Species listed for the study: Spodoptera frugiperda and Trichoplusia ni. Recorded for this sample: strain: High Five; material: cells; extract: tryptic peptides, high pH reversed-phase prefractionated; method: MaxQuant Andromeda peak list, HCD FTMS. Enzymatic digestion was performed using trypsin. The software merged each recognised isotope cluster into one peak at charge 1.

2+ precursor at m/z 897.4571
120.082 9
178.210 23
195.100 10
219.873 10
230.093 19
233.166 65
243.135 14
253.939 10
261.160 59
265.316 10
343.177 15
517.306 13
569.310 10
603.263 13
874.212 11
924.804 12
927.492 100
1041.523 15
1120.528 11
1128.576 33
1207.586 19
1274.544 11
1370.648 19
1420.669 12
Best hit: IFLEYSNPQNAAEAVK
How sure: fairly confident
Modified residues: none
Molecular formula: C81H124N20O26
Backbone bonds with an ion: 6 of 15
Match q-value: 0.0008
Order taken from the database: I1-F2, E4-Y5, P8-A11, A12-K16
Peak labels: y(9) = 927.492, a(2) = 233.166, b(2) = 261.160, y(11) = 1128.576, y(10) = 1041.523, internal-LE = 243.135, y(5) = 517.306, y(13) = 1420.669, imm F = 120.082